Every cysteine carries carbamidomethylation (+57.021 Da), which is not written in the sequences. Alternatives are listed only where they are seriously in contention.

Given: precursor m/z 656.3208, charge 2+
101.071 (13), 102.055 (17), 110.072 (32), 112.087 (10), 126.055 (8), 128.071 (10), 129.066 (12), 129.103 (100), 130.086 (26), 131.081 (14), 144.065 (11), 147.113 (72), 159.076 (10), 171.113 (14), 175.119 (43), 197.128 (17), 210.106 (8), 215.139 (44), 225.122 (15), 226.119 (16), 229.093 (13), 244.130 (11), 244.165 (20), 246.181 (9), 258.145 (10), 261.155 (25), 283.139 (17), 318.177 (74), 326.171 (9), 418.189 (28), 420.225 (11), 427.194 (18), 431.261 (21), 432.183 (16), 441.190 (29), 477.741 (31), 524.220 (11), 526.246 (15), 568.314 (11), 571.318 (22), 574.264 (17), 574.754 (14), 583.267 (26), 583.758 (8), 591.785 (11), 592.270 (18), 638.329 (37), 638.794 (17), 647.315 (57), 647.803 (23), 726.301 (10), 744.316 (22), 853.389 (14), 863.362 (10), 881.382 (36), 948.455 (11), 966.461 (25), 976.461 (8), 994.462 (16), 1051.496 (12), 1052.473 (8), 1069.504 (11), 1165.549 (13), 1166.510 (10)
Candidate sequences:
- ELDDRDHIGNK (0.99)
Calculated monoisotopic mass: 1310.6215 Da
Share of listed intensity explained: 66%
Bonds covered: 8 of 10
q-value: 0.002
Protein: DNA-directed RNA polymerase II subunit RPB2 (rpb-2, Q10578)
Protein positions: 387-397
Measured neutral mass: 1310.627 Da
What each peak is: 102.06 [a1], 110.07 [Imm-H], 112.09 [Imm-R-NH3], 129.10 [y1-H2O], 130.09 [y1-NH3], 147.11 [y1], 171.11 [IG internal], 215.14 [a2], 225.12 [b2-H2O], 244.13 [y2-NH3], 261.16 [y2], 318.18 [y3], 420.23 [y7++], 431.26 [y4], 432.18 [b7-H2O++], 441.19 [b7++], 477.74 [y8++], 524.22 [DRDH internal], 526.25 [b9++], 568.31 [y5], 574.26 [b10-H2O++], 574.75 [b10-NH3++], 583.27 [b10++], 647.32 [precursor-H2O++], 647.80 [precursor-NH3++], 726.30 [b6-H2O], 744.32 [b6], 863.36 [b7-H2O], 881.38 [b7], 966.46 [a8], 976.46 [b8-H2O], 994.46 [b8], 1052.47 [y9-NH3], 1069.50 [y9], 1165.55 [y10-NH3]

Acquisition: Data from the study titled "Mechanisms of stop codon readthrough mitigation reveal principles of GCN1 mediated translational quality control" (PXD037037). Organisms in this study: Caenorhabditis elegans and Homo sapiens. The peptides come from proteins digested with trypsin. Instrument: Q Exactive HF; fragmentation: HCD.